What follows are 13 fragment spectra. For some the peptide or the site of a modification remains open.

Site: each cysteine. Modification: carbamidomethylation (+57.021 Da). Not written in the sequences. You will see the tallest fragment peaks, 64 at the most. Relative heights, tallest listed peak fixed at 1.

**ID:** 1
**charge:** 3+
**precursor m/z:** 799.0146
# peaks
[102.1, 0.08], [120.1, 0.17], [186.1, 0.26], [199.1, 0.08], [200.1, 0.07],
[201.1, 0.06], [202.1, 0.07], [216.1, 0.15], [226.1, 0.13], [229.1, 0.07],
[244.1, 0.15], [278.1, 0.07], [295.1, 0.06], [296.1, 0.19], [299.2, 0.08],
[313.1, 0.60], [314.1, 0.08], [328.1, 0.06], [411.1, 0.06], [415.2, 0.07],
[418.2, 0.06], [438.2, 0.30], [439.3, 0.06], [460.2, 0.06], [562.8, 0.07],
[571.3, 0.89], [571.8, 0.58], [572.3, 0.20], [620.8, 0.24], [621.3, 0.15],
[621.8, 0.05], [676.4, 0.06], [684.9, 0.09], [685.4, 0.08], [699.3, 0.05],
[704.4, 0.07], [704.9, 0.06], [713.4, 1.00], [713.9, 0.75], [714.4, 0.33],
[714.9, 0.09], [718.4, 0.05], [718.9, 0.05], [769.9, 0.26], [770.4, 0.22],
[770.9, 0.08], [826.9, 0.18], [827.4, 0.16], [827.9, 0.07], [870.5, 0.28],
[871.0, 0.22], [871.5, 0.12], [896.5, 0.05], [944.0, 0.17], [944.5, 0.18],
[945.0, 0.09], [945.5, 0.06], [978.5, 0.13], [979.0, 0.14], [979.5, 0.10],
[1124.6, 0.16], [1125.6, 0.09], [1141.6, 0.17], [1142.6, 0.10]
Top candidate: NES(ph)FSNIGQVPMFATRPPS(ph)R
How sure: very likely
Could also be: NES(ph)FSNIGQVPMFAT(ph)RPPSR (long shot)
Backbone bonds with an ion: 1 of 19 | Residues the ladder does not order: N1-S3, F4-R20
Fragment matches, assuming the first:
ion	m/z
y13-H3PO4++	713.4
y10-H3PO4++	571.3
b3-H3PO4	313.1
y4-H3PO4	438.2
y16-H3PO4++	870.5
y14-H3PO4++	769.9
y15-H3PO4++	826.9
imm F	120.1
y17-H3PO4++	944.0
y9-H2O	1124.6
b2 or y2-H3PO4	244.1
a2	216.1
b18-H3PO4++	978.5
b2-H2O	226.1
y12-H3PO4++	684.9
y9-H2O iso1	1125.6
b3	411.1
b4-H3PO4	460.2

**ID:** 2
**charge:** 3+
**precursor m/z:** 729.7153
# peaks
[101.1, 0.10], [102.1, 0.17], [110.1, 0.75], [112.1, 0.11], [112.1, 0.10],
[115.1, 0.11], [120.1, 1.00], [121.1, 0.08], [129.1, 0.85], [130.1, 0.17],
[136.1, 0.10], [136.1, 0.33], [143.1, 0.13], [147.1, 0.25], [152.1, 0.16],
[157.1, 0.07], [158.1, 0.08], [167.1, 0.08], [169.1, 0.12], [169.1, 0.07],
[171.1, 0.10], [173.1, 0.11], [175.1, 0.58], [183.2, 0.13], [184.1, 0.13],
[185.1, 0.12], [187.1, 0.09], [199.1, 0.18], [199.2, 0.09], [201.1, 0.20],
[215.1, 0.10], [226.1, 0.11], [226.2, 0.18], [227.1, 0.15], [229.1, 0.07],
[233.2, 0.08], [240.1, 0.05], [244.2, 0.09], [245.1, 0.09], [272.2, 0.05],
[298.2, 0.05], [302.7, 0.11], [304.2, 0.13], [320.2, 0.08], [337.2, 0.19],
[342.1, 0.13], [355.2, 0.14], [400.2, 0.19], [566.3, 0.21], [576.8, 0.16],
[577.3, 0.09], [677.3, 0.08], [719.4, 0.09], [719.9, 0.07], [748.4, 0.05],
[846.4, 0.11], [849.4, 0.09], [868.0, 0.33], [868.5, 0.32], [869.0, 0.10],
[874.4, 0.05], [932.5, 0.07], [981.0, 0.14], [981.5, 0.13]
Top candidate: KPEPSLLGDFLLGRPS(ph)PQR
How sure: near certain
Backbone bonds with an ion: 6 of 18 | Residues the ladder does not order: K1-P2, S5-S16
Fragment matches:
ion	m/z
imm F	120.1
y1	175.1
y15++	868.5
y5-H3PO4	566.3
y3	400.2
b3-H2O	337.2
b2	226.2
y2++	152.1
y10-H3PO4++	576.8
b3	355.2
y17++	981.5
a1	101.1
y13-H3PO4++	719.4
y1-NH3	158.1
y17-H3PO4++	932.5
y1-H2O	157.1
b7-NH3	748.4

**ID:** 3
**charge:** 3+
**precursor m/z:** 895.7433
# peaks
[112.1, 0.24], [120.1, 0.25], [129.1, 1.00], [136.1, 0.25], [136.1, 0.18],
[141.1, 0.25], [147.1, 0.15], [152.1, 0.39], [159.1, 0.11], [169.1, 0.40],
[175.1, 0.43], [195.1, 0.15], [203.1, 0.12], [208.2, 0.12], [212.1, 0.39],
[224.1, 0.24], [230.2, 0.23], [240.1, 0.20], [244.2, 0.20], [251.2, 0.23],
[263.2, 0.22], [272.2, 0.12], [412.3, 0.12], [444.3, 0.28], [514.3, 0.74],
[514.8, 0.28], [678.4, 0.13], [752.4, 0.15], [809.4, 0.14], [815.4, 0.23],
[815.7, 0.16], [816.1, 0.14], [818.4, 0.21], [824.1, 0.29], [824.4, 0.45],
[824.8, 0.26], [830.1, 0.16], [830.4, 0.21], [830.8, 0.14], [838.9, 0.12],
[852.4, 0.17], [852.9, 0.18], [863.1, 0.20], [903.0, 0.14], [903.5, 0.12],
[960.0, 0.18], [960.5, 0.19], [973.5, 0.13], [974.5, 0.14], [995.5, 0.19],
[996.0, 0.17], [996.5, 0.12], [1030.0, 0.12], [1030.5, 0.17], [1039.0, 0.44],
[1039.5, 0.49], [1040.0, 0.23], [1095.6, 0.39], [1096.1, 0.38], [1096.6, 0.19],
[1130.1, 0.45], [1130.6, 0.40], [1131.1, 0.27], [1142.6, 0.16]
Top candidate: none found

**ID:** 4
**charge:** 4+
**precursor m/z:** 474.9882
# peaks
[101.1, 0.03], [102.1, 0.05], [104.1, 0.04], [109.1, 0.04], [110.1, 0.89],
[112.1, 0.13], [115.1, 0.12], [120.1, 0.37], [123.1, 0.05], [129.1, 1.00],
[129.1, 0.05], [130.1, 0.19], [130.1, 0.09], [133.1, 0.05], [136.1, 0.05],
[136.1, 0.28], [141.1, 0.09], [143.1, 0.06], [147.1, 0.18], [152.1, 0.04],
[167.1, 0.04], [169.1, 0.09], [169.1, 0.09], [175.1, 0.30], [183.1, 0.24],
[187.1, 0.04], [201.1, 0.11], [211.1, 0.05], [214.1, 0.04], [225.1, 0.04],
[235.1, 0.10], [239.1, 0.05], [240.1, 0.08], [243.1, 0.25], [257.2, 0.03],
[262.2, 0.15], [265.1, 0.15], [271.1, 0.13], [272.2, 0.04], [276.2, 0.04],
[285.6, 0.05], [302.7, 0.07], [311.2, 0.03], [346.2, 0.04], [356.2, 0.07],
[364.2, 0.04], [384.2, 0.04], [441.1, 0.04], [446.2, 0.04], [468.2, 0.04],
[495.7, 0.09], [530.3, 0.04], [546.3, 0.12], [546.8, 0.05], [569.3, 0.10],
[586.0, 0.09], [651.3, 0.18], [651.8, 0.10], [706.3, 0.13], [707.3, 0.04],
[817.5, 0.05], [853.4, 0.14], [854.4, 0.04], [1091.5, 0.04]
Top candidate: no reliable match

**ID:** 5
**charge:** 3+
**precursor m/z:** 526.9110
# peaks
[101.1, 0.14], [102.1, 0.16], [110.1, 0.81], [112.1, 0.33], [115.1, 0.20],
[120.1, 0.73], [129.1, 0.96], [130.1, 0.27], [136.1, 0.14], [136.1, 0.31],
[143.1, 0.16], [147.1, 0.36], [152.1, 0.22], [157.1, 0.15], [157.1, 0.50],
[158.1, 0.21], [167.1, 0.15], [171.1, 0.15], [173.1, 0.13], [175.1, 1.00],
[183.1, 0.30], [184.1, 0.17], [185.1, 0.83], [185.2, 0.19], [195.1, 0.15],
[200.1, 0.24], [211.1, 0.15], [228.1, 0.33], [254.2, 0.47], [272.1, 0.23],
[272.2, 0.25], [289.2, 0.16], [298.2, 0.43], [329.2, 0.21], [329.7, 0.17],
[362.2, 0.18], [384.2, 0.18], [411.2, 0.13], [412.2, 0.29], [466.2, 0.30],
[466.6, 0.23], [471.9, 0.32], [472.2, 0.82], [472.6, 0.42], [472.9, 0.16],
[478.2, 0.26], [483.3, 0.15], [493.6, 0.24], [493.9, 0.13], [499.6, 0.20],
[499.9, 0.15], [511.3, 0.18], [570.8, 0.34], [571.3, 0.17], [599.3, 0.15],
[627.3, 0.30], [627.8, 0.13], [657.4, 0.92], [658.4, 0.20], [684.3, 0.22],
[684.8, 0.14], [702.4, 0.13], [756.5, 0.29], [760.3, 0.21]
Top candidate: LNLSHRPSNS(ph)SMR
How sure: long shot
Could also be: LNLSHRPSNSS(ph)MR (long shot); LNLSHRPS(ph)NSSMR (long shot); LNLS(ph)HRPSNSSMR (long shot)
Fragment matches, assuming the first:
ion	m/z
y1	175.1
imm H	110.1
y1-H2O	157.1
y10-H3PO4++	570.8
b2	228.1
a2	200.1
y7-H3PO4	760.3
b2-NH3	211.1

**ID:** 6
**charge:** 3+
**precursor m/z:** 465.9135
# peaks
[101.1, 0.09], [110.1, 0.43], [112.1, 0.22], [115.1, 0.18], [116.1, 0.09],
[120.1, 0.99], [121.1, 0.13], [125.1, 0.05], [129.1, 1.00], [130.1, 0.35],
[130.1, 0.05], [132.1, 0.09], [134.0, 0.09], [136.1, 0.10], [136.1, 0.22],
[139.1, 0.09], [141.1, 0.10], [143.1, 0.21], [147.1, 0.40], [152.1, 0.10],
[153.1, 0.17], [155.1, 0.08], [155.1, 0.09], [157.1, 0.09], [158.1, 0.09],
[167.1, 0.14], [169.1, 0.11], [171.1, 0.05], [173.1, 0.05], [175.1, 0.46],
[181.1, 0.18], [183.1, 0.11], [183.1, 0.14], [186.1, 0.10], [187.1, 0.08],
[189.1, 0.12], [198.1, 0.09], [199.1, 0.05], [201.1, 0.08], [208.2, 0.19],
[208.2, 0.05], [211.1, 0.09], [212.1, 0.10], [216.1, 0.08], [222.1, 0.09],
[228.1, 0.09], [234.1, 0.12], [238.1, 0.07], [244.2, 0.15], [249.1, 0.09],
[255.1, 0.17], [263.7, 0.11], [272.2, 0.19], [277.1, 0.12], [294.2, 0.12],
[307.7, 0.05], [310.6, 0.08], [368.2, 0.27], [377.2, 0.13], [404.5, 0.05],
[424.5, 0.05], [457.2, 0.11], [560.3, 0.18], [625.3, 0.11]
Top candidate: KSTAS(ph)PAIGGLVSK
How sure: likely
Could also be: KS(ph)TASPAIGGLVSK (long shot); KST(ph)ASPAIGGLVSK (long shot)
Fragment matches, assuming the first:
ion	m/z
y1-H2O	129.1
y1	147.1
y6	560.3
y2	234.1
b5-H3PO4	457.2
b2-H2O	198.1
a1	101.1
b2	216.1

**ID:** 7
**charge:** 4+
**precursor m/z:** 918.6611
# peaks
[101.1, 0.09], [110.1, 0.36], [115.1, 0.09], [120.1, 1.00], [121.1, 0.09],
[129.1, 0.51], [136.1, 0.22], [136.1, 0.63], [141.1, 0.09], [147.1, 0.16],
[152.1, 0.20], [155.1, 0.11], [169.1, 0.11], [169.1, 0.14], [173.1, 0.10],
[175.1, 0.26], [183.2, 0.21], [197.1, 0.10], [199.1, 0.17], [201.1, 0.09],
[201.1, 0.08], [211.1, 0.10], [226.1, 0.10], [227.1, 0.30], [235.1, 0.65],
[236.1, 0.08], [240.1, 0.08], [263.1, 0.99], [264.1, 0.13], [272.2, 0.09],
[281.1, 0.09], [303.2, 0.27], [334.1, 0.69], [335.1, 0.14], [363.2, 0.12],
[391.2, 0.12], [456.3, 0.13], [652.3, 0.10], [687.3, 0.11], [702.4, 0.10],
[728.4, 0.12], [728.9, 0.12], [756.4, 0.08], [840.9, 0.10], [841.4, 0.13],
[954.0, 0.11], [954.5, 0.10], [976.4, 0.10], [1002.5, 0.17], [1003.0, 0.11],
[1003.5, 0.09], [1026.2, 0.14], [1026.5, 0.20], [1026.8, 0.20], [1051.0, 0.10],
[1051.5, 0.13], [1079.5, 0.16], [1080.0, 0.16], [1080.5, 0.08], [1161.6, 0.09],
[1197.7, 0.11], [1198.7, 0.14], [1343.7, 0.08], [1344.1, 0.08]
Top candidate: no confident match

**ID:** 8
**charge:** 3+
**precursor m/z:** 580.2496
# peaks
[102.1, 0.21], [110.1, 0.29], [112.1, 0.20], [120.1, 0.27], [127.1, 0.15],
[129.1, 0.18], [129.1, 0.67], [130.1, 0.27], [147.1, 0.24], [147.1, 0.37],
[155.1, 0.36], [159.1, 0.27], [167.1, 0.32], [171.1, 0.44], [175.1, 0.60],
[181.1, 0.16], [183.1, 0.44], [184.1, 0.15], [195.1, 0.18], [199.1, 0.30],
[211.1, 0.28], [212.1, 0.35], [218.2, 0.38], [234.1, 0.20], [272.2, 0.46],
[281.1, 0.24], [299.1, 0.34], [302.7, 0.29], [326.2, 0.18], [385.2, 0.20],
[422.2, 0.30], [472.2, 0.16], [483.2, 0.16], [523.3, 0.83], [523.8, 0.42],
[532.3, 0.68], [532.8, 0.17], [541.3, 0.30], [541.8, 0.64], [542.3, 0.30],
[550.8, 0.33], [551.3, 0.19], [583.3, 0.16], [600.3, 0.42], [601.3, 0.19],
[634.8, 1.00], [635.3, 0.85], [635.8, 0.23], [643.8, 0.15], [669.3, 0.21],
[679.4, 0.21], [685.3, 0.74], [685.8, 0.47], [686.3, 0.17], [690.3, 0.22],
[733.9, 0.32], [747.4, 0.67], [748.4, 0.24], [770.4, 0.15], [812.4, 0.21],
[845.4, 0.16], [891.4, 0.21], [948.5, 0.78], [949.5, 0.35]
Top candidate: SSPTWGGRPDQPMS(ph)R
How sure: very likely
Backbone bonds with an ion: 1 of 14 | Residues the ladder does not order: S1-P3, T4-R15
Fragment matches:
ion	m/z
y1 or b2	175.1
b3	272.2
y5-H3PO4	600.3
a2	147.1
b14-H3PO4++ or y13-H3PO4++	733.9
imm W	159.1
b13-H2O++	690.3
y7-H3PO4 or b8-NH3	812.4
y5-H3PO4 iso1	601.3
y4-H3PO4	472.2

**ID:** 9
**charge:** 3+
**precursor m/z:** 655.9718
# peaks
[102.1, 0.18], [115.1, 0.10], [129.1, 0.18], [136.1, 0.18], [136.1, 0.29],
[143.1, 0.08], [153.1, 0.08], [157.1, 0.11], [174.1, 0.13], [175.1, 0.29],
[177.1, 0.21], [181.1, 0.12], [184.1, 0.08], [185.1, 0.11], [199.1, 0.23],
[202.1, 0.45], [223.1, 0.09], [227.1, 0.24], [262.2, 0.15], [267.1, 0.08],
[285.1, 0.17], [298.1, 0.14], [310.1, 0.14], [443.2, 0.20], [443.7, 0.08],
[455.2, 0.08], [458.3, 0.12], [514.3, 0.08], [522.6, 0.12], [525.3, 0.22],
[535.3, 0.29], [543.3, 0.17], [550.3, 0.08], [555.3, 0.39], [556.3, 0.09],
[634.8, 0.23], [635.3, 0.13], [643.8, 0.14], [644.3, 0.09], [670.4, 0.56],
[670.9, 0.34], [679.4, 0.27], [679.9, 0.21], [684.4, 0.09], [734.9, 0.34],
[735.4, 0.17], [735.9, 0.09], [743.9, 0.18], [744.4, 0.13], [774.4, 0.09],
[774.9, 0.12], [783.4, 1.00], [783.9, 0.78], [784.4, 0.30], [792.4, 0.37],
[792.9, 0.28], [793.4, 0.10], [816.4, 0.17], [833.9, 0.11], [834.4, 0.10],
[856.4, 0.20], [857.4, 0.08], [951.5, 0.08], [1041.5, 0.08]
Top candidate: none found

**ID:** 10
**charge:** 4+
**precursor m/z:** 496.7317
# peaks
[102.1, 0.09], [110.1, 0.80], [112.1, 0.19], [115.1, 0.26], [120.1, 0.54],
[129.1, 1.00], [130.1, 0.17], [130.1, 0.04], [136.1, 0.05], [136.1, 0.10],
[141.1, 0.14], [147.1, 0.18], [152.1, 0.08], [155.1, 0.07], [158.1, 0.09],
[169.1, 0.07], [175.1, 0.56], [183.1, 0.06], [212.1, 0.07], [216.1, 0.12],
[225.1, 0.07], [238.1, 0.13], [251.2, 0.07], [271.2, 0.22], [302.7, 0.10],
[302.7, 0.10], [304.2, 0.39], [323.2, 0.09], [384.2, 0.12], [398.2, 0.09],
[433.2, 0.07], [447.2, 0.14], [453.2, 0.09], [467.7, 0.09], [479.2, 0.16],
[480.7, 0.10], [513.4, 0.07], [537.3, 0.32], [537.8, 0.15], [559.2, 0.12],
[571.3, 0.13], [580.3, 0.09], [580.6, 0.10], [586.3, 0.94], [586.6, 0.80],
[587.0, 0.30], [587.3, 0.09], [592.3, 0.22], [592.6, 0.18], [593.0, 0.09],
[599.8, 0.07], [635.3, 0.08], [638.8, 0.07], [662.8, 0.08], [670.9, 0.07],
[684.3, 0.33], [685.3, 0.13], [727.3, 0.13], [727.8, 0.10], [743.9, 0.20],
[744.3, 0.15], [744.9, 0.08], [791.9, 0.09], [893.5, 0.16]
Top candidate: no reliable match

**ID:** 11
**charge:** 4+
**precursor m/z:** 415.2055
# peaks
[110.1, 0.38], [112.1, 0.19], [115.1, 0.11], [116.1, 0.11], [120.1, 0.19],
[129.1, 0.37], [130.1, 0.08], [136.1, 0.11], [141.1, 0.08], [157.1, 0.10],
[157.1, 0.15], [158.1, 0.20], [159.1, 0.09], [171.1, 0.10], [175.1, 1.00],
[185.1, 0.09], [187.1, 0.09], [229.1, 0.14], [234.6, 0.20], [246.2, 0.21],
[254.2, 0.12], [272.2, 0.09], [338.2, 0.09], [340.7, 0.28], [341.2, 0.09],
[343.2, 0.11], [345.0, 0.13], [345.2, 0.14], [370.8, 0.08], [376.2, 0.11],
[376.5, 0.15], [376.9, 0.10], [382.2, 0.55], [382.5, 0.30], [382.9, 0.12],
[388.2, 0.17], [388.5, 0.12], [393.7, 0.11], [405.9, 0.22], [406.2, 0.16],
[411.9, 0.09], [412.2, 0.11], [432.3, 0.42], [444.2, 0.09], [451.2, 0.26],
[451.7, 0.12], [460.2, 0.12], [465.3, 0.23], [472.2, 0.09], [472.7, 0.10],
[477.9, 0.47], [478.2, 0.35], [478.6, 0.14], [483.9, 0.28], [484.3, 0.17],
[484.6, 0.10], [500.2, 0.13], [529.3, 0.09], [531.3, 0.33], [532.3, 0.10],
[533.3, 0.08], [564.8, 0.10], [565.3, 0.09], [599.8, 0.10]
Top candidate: KT(ph)DSTRRSDVSVAR
How sure: toss-up
Could also be: KTDSTRRS(ph)DVSVAR (long shot); KTDS(ph)TRRSDVSVAR (long shot); KTDST(ph)RRSDVSVAR (long shot)
Fragment matches, assuming the first:
ion	m/z
y1	175.1
y4	432.3
y5	531.3
y2	246.2
y1-NH3	158.1
y1-H2O	157.1
y3	345.2
y2-NH3	229.1
y5 iso1	532.3

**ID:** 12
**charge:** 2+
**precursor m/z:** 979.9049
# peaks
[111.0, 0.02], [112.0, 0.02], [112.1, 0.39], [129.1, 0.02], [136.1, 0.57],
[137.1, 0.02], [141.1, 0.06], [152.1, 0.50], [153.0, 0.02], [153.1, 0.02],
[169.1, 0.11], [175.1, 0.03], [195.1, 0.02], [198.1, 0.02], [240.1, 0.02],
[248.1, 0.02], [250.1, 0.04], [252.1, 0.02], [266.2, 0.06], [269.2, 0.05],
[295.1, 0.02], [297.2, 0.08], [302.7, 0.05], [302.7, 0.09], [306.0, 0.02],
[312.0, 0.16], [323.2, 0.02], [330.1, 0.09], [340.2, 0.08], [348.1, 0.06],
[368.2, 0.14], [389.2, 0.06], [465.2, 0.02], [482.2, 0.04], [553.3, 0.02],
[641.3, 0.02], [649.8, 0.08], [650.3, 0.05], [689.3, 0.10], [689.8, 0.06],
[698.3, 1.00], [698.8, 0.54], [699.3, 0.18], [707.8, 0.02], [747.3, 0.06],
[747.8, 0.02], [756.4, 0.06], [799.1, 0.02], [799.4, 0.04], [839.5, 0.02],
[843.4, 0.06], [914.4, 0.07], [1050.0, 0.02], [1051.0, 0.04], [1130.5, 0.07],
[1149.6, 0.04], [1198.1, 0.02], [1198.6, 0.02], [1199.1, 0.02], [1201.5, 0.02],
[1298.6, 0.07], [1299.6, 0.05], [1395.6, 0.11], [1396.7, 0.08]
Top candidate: AGS(ph)VAPPASEASGGGGGGAVS(ph)R
How sure: near certain
Backbone bonds with an ion: 4 of 21 | Residues the ladder does not order: A1-G2, S3-A5, P7-S21
Fragment matches:
ion	m/z
y17-H3PO4++	698.3
y16++	698.8
b5-H3PO4	368.2
y17-H3PO4	1395.6
y16-H3PO4++	649.8
b4-H3PO4	297.2
y12-H3PO4	914.4
y14-H3PO4	1130.5
y16-H3PO4	1298.6
y11-H3PO4	843.4
y17++	747.3
y16-H2O++	689.8
y10-H3PO4	756.4
y1	175.1
b3-H3PO4	198.1
b2	129.1
b6-H3PO4	465.2
b2-H2O	111.0

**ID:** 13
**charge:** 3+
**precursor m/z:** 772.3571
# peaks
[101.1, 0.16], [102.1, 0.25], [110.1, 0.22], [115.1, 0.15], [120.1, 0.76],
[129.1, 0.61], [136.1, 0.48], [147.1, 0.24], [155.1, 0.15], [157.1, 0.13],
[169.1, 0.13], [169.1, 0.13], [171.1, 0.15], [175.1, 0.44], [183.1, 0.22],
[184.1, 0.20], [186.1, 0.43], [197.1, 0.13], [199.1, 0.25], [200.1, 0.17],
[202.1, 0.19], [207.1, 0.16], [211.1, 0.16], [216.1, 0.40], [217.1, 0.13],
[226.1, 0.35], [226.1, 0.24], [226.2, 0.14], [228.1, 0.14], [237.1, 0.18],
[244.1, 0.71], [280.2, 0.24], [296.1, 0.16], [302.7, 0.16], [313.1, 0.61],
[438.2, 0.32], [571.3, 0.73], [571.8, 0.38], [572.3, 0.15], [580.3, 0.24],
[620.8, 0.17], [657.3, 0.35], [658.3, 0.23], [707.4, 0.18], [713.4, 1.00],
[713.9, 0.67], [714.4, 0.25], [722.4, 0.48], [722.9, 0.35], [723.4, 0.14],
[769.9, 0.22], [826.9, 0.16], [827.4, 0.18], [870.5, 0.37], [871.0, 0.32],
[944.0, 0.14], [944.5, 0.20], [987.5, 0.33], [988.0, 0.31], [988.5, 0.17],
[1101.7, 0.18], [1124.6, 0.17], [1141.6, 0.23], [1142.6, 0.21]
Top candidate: NESFSNIGQVPMFATRPPS(ph)R
How sure: toss-up
Could also be: NESFSNIGQVPMFAT(ph)RPPSR (toss-up)
Fragment matches, assuming the first:
ion	m/z
y13-H3PO4++	713.4
imm F	120.1
y10-H3PO4++	571.3
b2 or y2-H3PO4	244.1
b3-H2O	313.1
y1	175.1
a2	216.1
y16-H3PO4++	870.5
b2-H2O	226.1
b18++	987.5
y4-H3PO4	438.2
y10-H3PO4	1141.6
y14-H3PO4++	769.9
y9-H2O	1124.6
y15-H3PO4++	826.9
y17-H3PO4++	944.0
y1-H2O	157.1

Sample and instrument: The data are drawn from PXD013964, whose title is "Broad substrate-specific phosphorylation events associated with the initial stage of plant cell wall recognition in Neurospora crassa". The sample is from Neurospora crassa. Note that the instrument was Q Exactive. Fragment masses are of low resolution, good to about 0.5 m/z.